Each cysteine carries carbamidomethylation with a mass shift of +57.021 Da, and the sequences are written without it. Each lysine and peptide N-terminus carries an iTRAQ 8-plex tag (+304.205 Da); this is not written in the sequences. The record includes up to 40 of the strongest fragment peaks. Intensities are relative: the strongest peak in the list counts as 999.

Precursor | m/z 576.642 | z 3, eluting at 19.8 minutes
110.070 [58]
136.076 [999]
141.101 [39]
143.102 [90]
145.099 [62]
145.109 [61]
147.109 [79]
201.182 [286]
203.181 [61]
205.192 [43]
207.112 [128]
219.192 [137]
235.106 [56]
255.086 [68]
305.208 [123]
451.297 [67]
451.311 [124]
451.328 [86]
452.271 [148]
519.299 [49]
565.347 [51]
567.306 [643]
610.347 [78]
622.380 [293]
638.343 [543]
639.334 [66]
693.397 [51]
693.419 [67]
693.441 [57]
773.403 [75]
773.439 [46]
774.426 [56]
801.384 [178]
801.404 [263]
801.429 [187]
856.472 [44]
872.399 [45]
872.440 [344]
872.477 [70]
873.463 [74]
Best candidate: FDAYAYAGNK, 0.99
Mods: only the fixed ones
Elemental formula: C66[13C]14H118N18[15N]2O22
Theoretical neutral mass: 1726.9140 Da
Share of listed intensity explained: 62%
Observed mass: 1726.904 Da
Assignments:
110.070 [58] none
136.076 [999] Imm-Y
141.101 [39] none
143.102 [90] none
145.099 [62] none
145.109 [61] none
147.109 [79] none
201.182 [286] none
203.181 [61] none
205.192 [43] none
207.112 [128] internal AY-CO
219.192 [137] none
235.106 [56] internal AY
255.086 [68] none
305.208 [123] whole tag
451.297 [67] none
451.311 [124] y1
451.328 [86] none
452.271 [148] none
519.299 [49] none
565.347 [51] none
567.306 [643] b2
610.347 [78] a3
622.380 [293] y3
638.343 [543] b3
639.334 [66] none
693.397 [51] none
693.419 [67] y4
693.441 [57] none
773.403 [75] none
773.439 [46] none
774.426 [56] none
801.384 [178] none
801.404 [263] b4
801.429 [187] none
856.472 [44] y5
872.399 [45] none
872.440 [344] b5
872.477 [70] none
873.463 [74] none

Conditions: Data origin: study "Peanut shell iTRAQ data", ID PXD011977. organism=Arachis hypogaea. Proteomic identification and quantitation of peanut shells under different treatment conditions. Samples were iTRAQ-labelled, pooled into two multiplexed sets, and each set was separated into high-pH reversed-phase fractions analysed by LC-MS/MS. Recorded for this sample: run type: fraction series; material: shell; extract: high-pH reversed-phase peptide fraction; itraq channels: mixed treatment conditions. Digestion of the proteins employed trypsin. The mass spectrometer used for acquisition was TripleTOF 5600.